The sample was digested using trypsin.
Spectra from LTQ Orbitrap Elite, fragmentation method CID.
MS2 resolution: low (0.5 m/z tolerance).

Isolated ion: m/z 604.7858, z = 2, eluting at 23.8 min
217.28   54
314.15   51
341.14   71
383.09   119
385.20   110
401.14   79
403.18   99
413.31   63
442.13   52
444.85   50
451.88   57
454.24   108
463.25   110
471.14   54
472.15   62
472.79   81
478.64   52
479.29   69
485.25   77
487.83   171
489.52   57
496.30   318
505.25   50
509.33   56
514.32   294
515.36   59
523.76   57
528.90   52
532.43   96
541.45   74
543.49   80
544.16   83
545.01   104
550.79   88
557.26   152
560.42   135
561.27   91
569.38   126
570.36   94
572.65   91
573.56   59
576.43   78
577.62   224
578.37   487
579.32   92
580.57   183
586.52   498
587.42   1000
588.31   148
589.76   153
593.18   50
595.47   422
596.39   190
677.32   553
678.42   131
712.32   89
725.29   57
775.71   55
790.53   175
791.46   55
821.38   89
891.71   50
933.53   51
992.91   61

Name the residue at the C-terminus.
Lysine, i.e. K.

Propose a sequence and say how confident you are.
{"ESTTIVDGSGDK": "99%"}

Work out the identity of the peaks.
463.25 is y(5) | 578.37 is y(6) | 677.32 is y(7) | 790.53 is y(8) | 891.71 is y(9) | 217.28 is b(2) | 532.43 is b(5) | 560.42 is y(6)-H2O | 401.14 is b(4)-H2O | 514.32 is b(5)-H2O | 595.47 is precursor-H2O^2 | 515.36 is b(5)-H2O isotope | 579.32 is y(6) isotope | 678.42 is y(7) isotope | 791.46 is y(8) isotope

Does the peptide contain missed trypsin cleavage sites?
None present.

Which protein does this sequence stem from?
Chaperonin GroEL (groEL, Q9KKF0), residues 326 to 337; number of other genes with the same peptide: 1.

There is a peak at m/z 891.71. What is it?
That peak, m/z 891.71, is y(9): the last 9 residues (TIVDGSGDK), charge 1+.

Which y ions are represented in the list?
y5, y6, y7, y8 and y9.